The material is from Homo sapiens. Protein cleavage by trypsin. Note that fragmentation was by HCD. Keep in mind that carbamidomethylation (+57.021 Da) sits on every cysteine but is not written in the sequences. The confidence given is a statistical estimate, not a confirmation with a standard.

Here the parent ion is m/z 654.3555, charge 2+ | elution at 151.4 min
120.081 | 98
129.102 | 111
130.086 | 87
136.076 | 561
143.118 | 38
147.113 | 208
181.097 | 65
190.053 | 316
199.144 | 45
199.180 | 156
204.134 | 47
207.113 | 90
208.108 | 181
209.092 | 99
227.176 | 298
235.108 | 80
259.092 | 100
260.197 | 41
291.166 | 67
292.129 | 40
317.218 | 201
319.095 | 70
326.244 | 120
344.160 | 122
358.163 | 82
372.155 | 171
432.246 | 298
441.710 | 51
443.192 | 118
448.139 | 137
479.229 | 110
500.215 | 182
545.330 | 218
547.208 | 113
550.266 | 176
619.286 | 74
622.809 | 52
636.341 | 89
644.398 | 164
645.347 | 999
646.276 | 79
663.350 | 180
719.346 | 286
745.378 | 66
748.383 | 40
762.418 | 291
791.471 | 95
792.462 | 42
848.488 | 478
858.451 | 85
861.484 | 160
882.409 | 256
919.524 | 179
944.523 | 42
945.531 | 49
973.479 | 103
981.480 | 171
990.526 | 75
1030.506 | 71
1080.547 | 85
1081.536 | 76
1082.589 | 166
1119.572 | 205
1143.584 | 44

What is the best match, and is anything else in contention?
QPYAGFVLN(+0.98)GIK
Reliability: firm

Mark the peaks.
147.11 [y1 +K]; 260.20 [y2 +I]; 317.22 [y3 +G]; 432.25 [y4 +N(+0.98)]; 545.33 [y5 +L]; 644.40 [y6 +V]; 791.47 [y7 +F]; 848.49 [y8 +G]; 919.52 [y9 +A]; 1082.59 [y10 +Y]; 129.10 [y1-H2O]; 130.09 [y1-NH3]; 208.11 [b2-H2O]; 209.09 [b2-NH3]; 372.16 [b3-NH3]; 443.19 [b4-NH3]; 500.22 [b5-NH3]; 858.45 [b8-H2O]; 973.48 [b9-H2O]; 1030.51 [b10-H2O]; 1143.58 [b11-H2O]; 645.35 [prec-H2O^2]; 207.11 [int YA-CO]; 235.11 [int YA]; 292.13 [int YAG]; 120.08 [imm F]; 136.08 [imm Y]